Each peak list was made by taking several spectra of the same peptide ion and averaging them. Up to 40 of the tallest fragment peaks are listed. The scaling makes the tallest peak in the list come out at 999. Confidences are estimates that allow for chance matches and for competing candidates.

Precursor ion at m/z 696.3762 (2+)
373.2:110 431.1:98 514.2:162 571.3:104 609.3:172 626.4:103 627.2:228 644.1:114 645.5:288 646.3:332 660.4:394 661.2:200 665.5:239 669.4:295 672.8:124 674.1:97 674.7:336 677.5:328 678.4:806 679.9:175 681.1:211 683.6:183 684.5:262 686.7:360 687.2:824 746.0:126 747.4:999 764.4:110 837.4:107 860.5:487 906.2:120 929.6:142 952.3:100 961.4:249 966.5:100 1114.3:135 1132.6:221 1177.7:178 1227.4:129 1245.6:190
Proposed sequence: VDDTTITC(+57.02)LLIK
Probability: 99%
Competing matches: none in contention
Molecular formula: C60H106N14O21S | Calculated monoisotopic mass: 1390.7378 Da | Source protein: 5-azacytidine resistance protein azr1 (azr1, Q09189) | Order not fixed by the main ion series: V1-D2, D3-T4
Fragment ions: 373.2 y3, 431.1 b4, 514.2 b5-H2O, 627.2 b6-H2O, 645.5 b6, 646.3 y5, 687.2 parent-H2O 2+, 747.4 y6, 860.5 y7, 906.2 b8, 961.4 y8, 1132.6 b10, 1177.7 y10, 1245.6 b11

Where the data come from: Taxon: Schizosaccharomyces pombe. MS/MS fragmentation: CID. Low-resolution MS/MS; allow 0.5 m/z on fragment masses.